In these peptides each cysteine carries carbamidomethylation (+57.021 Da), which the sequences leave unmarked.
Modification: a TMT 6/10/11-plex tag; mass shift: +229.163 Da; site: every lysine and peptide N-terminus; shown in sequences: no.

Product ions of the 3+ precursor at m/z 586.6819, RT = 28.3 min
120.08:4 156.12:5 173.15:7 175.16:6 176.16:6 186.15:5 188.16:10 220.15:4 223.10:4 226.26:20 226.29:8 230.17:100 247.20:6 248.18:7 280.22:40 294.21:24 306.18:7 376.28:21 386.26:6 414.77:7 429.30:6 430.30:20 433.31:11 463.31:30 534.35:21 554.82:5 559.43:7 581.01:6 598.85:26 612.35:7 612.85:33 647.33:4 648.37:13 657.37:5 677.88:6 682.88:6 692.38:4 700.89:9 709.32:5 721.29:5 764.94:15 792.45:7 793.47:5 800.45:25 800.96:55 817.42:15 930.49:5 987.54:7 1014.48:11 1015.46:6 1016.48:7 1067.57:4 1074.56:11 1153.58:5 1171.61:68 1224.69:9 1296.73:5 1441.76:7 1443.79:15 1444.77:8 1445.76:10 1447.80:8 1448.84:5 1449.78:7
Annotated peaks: whole tag at 230.17; y10 at 1171.61; b8++ at 612.85; y2 at 463.31; b1++ at 294.21; y3 at 534.35; y1 at 376.28; y6 at 817.42; b9++ at 648.37; y9 at 1074.56; b8 at 1224.69; a1 at 559.43; y8 at 987.54; b4++ at 414.77; b3++ at 386.26; parent-NH3+++ at 581.01; b10-H2O++ at 682.88; y7 at 930.49; y10-H2O at 1153.58
First choice: KPSGLN[Ammonia-loss]GEASK
Conf.: moderate, 70%
Other candidates: another sequence or form - very weak, 30%

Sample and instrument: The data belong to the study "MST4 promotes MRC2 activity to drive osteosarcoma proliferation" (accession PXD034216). Sample source (organism): Homo sapiens. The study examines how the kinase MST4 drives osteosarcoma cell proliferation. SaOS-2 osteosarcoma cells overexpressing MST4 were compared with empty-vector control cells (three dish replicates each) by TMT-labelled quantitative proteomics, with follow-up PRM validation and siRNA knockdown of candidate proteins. Experimental condition: strain: SaOS-2; material: osteosarcoma cells; tmt mix: MST4 overexpression and empty vector control, three replicates each. The protein sample was treated with trypsin for digestion. The fragmentation method was HCD, and the measurements were made on Orbitrap Fusion.